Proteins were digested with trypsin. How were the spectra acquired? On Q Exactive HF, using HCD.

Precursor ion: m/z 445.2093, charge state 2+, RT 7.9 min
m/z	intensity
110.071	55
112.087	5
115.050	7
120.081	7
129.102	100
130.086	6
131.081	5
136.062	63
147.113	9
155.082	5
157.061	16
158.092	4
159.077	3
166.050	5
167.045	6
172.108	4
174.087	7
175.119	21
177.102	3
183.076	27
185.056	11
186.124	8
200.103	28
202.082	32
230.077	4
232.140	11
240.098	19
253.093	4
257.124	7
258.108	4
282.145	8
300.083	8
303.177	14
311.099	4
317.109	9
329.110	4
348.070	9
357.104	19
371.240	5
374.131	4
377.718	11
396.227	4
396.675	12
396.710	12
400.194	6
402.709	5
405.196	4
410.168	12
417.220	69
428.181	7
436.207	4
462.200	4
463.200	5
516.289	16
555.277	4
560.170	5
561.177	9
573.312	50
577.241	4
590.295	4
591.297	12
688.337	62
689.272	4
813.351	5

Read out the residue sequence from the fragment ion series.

Neutral precursor mass: 888.404 Da, from m/z 445.2093 at charge 2+.

y series from the C-terminal end, starting value H2O + H+ (19.018):
y1 175.119: +156.101 = R
y2 232.140: +57.021 = G
y3 303.177: +71.037 = A
y4 417.220: +114.043 = N
y5 516.289: +99.069 = V
y6 573.312: +57.023 = G
y7 688.337: +115.025 = D
From the end of the y ladder to the whole peptide (MH+): 201.07 = tentatively N + S, order unknown

b series, N-terminal end first, starting from the mass of a proton (1.007):
b2 202.082: +201.075 = tentatively N + S, order unknown
b3 317.109: +115.027 = D
b4 374.131: +57.022 = G

The steps fix (201.075 Da)DGVNAGR, where a mass stands for residues that they leave open.

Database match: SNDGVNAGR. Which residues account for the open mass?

201.075 = SN (calculated 201.075)
Whole peptide: calculated 888.405 Da, measured 888.404.

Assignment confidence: secure
Peak annotations: y1 = 175.119 | y2 = 232.140 | y3 = 303.177 | y4 = 417.220 | y5 = 516.289 | y6 = 573.312 | y7 = 688.337 | b2 = 202.082 | b3 = 317.109 | b4 = 374.131 | y1-NH3 = 158.092 | y4-NH3 = 400.194 | b2-NH3 = 185.056 | b3-NH3 = 300.083 | b4-NH3 = 357.104 | a2 = 174.087 | p-H2O++ = 436.207 | Imm-R-NH3 = 112.087